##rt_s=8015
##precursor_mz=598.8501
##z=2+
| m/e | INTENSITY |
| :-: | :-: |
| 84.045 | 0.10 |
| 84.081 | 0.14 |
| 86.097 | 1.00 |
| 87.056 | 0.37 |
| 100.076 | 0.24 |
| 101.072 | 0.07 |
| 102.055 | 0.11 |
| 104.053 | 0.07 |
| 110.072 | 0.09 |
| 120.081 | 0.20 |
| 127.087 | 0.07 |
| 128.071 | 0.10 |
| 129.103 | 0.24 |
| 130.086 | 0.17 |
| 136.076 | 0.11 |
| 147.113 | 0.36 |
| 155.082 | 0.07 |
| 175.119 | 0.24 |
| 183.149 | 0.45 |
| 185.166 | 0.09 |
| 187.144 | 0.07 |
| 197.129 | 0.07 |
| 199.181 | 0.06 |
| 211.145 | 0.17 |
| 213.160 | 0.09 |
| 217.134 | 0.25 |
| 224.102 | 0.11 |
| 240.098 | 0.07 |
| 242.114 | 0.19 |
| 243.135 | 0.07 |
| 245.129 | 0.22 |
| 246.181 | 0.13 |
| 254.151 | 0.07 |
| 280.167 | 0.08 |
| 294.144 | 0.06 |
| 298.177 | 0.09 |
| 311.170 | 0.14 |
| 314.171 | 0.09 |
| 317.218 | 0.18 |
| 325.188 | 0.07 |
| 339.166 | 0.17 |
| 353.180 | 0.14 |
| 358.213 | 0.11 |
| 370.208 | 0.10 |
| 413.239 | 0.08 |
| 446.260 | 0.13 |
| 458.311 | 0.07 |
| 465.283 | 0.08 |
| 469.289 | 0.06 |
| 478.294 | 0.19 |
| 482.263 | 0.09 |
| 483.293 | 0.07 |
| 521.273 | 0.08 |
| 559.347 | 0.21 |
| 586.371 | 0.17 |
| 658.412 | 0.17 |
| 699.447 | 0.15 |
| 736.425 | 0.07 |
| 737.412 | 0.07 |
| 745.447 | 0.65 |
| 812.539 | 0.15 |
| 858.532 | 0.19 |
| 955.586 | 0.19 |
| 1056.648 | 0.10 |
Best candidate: [Formyl]-VNPLSVLEAVK (prob. 0.90)
Modifications: formylation on the N-terminus | Molecular formula: C54H93N13O17 | Mass error: +3.7 ppm | Matched intensity: 69% | Protein: Peroxiredoxin-like 2A (Prxl2a, Q9CYH2) | Protein positions: 196-206 | Neutral mass: 1195.686 Da
Assigned peaks: 147.113 y1; 246.181 y2; 317.218 y3; 446.260 y4; 559.347 y5; 658.412 y6; 745.447 y7; 858.532 y8; 955.586 y9; 478.294 y9²⁺; 128.071 b1; 242.114 b2; 339.166 b3; 129.103 y1-H2O; 130.086 y1-NH3; 469.289 y9-H2O²⁺; 224.102 b2-H2O; 521.273 b5-H2O; 100.076 a1; 311.170 a3; 183.149 internal PL-CO; 185.166 internal VL-CO; 211.145 internal PL; 213.160 internal VL; 243.135 internal LE; 280.167 internal PLS-H2O; 298.177 internal PLS; 314.171 internal LEA; 325.188 internal NPL; 413.239 internal VLEA; 84.045 E-H2O immonium; 84.081 K-NH3 immonium; 86.097 L/I immonium; 87.056 N immonium; 102.055 E immonium

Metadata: In terms of species, the sample is from Mus musculus. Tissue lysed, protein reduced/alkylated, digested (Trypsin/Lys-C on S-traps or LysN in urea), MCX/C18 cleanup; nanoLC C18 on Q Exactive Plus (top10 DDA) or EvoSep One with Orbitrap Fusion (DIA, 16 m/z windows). Experimental condition: genotype: wild type. Protein cleavage by trypsin. Fragmentation used: HCD.